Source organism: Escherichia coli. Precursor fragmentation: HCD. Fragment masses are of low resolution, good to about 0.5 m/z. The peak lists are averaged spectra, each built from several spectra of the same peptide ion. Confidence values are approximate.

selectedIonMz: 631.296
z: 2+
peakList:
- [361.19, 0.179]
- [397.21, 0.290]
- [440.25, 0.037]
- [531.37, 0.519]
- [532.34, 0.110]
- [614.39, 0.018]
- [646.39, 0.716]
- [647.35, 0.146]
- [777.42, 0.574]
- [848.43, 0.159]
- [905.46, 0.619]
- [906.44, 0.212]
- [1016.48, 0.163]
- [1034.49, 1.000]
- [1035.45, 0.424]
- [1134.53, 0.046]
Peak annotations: y3 = 361.19 | b4-NH3 = 397.21 | y5 = 531.37 | y5 isotope = 532.34 | y6 = 646.39 | y6 isotope = 647.35 | y7 = 777.42 | y8 = 848.43 | y9 = 905.46 | y9 isotope = 906.44 | y10-H2O = 1016.48 | y10 = 1034.49 | y10 isotope = 1035.45
Ranked matches:
* QVEGAMN[+0.9840]GIGER (very high, 99%)
Modifications: deamidation on N7
Cleavages seen: 7 of 11
Organism: Escherichia coli